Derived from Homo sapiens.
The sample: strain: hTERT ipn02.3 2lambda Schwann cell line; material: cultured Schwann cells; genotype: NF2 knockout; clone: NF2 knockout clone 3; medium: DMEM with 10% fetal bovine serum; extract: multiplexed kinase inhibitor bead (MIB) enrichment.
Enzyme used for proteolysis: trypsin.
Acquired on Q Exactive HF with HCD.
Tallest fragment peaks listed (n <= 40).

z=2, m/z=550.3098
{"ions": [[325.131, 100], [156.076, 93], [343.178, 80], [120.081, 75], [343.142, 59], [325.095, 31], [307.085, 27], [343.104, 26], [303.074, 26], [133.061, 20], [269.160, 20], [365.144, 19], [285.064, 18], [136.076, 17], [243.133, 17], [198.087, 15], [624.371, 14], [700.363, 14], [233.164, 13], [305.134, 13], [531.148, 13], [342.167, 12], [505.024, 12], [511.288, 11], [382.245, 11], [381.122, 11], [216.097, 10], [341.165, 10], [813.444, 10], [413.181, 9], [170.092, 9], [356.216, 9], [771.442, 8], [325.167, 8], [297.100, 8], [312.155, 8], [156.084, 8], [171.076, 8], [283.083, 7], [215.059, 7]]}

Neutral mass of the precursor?
Take the m/z, subtract 1.00728, multiply what remains by 2, and you get 1098.605 Da.

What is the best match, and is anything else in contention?
QSLFLELLH (prob. 0.99)

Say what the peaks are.
120.08 = immonium F | 156.08 = y1 | 198.09 = b2-H2O | 216.10 = b2 | 269.16 = y2 | 312.16 = b3-NH3 | 356.22 = internal LEL | 382.25 = y3 | 511.29 = y4 | 624.37 = y5 | 700.36 = b6-H2O | 771.44 = y6 | 813.44 = b7-H2O

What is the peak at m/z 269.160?
m/z 269.160 is y2: the last 2 residues (LH), charge 1+.

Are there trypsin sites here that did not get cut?
There are none.